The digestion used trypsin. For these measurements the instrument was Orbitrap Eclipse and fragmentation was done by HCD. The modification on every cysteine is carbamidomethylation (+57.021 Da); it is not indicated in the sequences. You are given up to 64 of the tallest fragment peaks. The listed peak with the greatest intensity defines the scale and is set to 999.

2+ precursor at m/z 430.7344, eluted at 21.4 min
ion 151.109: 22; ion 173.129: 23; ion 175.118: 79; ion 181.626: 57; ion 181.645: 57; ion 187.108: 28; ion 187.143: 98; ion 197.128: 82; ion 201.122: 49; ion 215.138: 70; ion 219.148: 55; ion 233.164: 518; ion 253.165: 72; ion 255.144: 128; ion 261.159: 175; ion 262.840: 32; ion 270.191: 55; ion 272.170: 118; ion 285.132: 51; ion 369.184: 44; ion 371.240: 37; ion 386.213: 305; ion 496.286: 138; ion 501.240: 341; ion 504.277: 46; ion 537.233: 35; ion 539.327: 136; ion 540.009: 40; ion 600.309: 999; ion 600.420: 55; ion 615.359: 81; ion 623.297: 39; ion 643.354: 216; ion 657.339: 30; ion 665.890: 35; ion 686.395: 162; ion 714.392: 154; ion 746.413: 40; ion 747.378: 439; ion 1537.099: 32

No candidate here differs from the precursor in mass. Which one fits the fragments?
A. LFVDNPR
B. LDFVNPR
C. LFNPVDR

Chosen: A (LFVDNPR).

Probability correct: 99%
Explained peaks:
mz,ion
600.309,y5
233.164,a2
747.378,y6
501.240,y4
386.213,y3
261.159,b2
255.144,y2-NH3
272.170,y2
175.118,y1
369.184,y3-NH3